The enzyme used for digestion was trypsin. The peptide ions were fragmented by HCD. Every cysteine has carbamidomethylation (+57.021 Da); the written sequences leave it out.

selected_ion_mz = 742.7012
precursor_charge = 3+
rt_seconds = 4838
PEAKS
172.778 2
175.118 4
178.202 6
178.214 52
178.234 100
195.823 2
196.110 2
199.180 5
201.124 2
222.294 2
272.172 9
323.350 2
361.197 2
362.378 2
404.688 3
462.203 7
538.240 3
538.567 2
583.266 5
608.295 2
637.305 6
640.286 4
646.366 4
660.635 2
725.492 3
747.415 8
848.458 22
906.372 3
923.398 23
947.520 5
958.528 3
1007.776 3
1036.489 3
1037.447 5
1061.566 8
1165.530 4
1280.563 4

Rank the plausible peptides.
RHDEVNGDLENVTTTALWR
How sure: near certain, 99%

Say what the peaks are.
175.12: y1, 361.20: y2, 404.69: b7++, 462.20: b8++, 538.24: b4, 583.27: b10++, 637.31: b5, 640.29: b11++, 646.37: y5, 747.42: y6, 848.46: y7, 906.37: b8-NH3, 923.40: b8, 947.52: y8, 1036.49: b9, 1061.57: y9, 1165.53: b10

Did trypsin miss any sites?
The enzyme failed to cut after R1, giving a count of 1.

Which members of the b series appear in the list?
b4, b5, b7, b8, b9, b10 and b11.